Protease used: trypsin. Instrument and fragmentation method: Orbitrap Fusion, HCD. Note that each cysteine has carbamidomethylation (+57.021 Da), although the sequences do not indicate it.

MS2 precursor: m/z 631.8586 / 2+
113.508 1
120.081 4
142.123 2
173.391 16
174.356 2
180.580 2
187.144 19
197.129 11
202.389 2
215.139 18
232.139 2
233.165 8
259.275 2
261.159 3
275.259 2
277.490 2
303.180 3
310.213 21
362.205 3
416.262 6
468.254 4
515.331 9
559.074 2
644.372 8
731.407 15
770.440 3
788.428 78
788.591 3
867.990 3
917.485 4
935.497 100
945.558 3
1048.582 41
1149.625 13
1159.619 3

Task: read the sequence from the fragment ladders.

Precursor neutral mass is 1261.703 Da (m/z 631.8586, charge state 2+).

Beginning at water plus a proton (19.018), read the y ions from the C-terminus:
y2 232.139: +213.121 = a gap consistent with G + R, or N + V
y3 303.180: +71.041 = A
y4 416.262: +113.082 = L/I
y5 515.331: +99.069 = V
y6 644.372: +129.041 = perhaps E
y7 731.407: +87.035 = S
y8 788.428: +57.021 = G
y9 935.497: +147.069 = F
y10 1048.582: +113.085 = L/I
y11 1149.625: +101.043 = T
Delta (MH+ - last y): 113.08 = L/I

From these steps alone: LTLFGS[129.041 Da]VLA[213.121 Da]. Each L may be isoleucine.

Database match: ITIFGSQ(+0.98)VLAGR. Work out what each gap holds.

Gap 129.041 -> Q(+0.98) (129.043)
Gap 213.121 -> GR (213.123)
The peptide's calculated mass is 1261.703 Da.

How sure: 0.99
Annotated peaks: 232.139 y2+; 303.180 y3+; 416.262 y4+; 515.331 y5+; 644.372 y6+; 731.407 y7+; 788.428 y8+; 935.497 y9+; 468.254 y9++; 1048.582 y10+; 1149.625 y11+; 215.139 b2+; 917.485 y9-H2O+; 197.129 b2-H2O+; 310.213 b3-H2O+; 187.144 a2+; 233.165 IF-CO internal; 261.159 IF internal; 120.081 F immonium